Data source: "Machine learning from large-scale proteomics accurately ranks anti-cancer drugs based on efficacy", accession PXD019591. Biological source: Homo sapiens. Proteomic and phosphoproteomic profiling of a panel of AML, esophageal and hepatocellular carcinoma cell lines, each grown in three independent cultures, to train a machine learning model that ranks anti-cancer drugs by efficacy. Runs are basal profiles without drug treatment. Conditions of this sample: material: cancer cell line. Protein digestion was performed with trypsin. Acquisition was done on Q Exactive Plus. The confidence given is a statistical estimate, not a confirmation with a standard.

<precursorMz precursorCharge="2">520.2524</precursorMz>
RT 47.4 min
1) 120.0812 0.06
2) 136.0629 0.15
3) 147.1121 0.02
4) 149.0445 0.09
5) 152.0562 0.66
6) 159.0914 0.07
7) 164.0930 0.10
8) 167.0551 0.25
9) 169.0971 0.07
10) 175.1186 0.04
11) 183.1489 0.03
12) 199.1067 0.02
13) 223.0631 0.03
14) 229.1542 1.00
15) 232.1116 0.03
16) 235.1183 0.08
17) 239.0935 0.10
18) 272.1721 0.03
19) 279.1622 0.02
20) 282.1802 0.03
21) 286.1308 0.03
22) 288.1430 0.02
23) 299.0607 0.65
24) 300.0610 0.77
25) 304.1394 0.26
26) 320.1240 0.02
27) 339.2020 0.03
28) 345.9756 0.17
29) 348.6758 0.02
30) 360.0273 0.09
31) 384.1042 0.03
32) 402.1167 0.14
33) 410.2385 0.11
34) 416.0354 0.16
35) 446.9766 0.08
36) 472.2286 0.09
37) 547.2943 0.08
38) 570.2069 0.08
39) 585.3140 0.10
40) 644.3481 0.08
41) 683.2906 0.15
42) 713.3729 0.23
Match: S(+79.97)PHPAIQPL 0.99
Modified residues: phosphorylation on S1; Elemental formula: C44H71N12O15P; Monoisotopic mass: 1038.4899 Da; Precursor error: +0.3 ppm; Matched intensity: 37%; Bond coverage: 4 of 8; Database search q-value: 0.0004; Source protein: Polyadenylate-binding protein 4 (PABPC4, Q13310); Position in protein: 531-539; Taxon: Homo sapiens; Order not shown by the fragments: S1-H3, P4-A5, P8-L9
Fragment annotation:
229.1542 → y2
282.1802 → int PAI
304.1394 → b3-H3PO4
339.2020 → y3-H2O
384.1042 → b3-H2O
402.1167 → b3
410.2385 → int PAIQ
472.2286 → b5-H3PO4
570.2069 → b5
585.3140 → b6-H3PO4
644.3481 → int PHPAIQ
683.2906 → b6
713.3729 → b7-H3PO4